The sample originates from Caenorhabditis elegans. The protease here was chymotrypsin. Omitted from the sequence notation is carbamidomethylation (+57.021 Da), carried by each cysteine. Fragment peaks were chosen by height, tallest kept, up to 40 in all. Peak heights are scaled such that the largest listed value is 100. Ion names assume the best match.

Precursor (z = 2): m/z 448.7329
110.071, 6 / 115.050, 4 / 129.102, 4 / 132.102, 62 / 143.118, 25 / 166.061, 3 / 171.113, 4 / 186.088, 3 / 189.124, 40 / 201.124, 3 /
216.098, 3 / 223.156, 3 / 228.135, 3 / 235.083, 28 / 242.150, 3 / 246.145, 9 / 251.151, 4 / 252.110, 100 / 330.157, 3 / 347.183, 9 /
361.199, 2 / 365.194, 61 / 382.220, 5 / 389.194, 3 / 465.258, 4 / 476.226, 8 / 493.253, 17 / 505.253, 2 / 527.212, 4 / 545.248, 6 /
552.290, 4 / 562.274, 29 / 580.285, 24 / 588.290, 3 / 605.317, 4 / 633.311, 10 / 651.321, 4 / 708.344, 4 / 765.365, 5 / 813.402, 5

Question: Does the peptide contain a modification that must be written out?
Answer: None to report.

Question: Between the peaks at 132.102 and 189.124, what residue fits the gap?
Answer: Gap: 57.022 | Match: glycine (G) | Residue mass: 57.021

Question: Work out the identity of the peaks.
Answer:
| m/z | ion |
|---|---|
| 132.10 | y1 +L |
| 189.12 | y2 +G |
| 246.15 | y3 +G |
| 252.11 | b2 +NH |
| 365.19 | b3 +I |
| 493.25 | b4 +Q |
| 580.29 | b5 +S |
| 651.32 | b6 +A |
| 708.34 | b7 +G |
| 765.37 | b8 +G |
| 171.11 | y2-H2O |
| 228.14 | y3-H2O |
| 235.08 | b2-NH3 |
| 347.18 | b3-H2O |
| 476.23 | b4-NH3 |
| 562.27 | b5-H2O |
| 633.31 | b6-H2O |
| 465.26 | a4 |
| 552.29 | a5 |
| 115.05 | internal GG |
| 186.09 | internal AGG |
| 216.10 | internal QS |
| 223.16 | internal HI-CO |
| 242.15 | internal IQ |
| 251.15 | internal HI |
| 110.07 | immonium H |

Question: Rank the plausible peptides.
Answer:
1) NHIQSAGGL	confident

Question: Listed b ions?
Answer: b2, b3, b4, b5, b6, b7 and b8.

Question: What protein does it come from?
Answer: Eukaryotic translation initiation factor 4E-3 (ife-3, O61955), residues 72 to 80.